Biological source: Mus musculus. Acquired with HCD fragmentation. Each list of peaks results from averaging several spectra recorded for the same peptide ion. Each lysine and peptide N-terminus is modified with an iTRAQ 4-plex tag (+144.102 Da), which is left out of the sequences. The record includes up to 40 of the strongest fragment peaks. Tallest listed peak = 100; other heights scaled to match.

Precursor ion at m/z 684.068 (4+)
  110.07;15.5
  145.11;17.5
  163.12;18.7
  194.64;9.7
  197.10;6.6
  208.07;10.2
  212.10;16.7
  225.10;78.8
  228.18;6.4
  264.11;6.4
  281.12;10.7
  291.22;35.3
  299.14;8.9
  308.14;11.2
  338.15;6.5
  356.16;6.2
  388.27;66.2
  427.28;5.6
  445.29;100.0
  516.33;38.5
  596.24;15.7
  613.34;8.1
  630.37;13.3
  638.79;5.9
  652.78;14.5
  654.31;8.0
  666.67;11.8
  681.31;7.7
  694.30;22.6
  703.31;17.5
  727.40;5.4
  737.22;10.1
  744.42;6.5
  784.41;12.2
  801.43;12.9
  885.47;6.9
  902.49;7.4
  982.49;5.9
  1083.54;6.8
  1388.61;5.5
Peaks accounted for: 445.29: y3; 388.27: y2; 516.33: y4; 291.22: y1; 694.30: b10-H2O^2+; 145.11: tag ion; 703.31: b10^2+; 212.10: int. PN; 596.24: b8^2+; 652.78: b9^2+; 630.37: y5; 801.43: y7; 784.41: y7-NH3; 281.12: int. PNS-H2O; 194.64: y2^2+; 299.14: int. PNS; 613.34: y5-NH3; 654.31: b10-H3PO4^2+; 902.49: y8; 885.47: y17^2+; 744.42: y6; 356.16: int. PNSG; 427.28: y3-H2O; 727.40: y6-NH3
Matches:
1) T[Phospho]S[Phospho]EDARLNITPNSGATGNNAGPK [0.95]
Mods: phosphorylation on T1 and phosphorylation on S2
Chemical formula: C100[13C]6H179N33[15N]2O45P2
Theoretical neutral mass: 2732.2412 Da
Share of listed intensity explained: 69%
Backbone bonds with an ion: 12 of 22